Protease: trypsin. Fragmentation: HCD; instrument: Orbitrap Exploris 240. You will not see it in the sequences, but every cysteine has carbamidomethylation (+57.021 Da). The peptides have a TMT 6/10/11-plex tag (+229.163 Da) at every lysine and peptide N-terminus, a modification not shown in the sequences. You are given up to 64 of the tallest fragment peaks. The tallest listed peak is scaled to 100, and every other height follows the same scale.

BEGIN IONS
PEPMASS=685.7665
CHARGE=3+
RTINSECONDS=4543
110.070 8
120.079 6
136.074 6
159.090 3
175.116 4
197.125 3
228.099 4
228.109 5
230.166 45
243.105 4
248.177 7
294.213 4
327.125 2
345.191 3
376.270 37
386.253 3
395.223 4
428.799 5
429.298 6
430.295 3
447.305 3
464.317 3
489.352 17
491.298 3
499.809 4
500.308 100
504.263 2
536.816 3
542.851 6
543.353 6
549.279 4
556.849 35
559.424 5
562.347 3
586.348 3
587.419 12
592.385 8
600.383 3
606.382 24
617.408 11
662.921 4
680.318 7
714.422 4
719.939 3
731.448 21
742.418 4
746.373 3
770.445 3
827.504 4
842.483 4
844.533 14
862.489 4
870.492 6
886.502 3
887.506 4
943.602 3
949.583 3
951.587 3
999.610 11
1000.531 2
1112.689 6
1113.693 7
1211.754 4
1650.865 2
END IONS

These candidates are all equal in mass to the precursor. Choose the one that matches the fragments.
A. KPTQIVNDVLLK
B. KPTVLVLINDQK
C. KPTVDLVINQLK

Option: C; peptide: KPTVDLVINQLK.

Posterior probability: 0.99
Explained peaks:
230.166	intact tag
243.105	internal NQ
294.213	b1 2+
376.270	y1
489.352	y2
491.298	b5-H2O 2+
500.308	b5 2+
556.849	b6 2+
559.424	a1
587.419	b1
600.383	y3-NH3
606.382	b7 2+
617.408	y3
662.921	b8 2+
714.422	y4-NH3
719.939	b9 2+
731.448	y4
827.504	y5-NH3
844.533	y5
943.602	y6
999.610	b5
1112.689	b6
1113.693	b6 isotope
1211.754	b7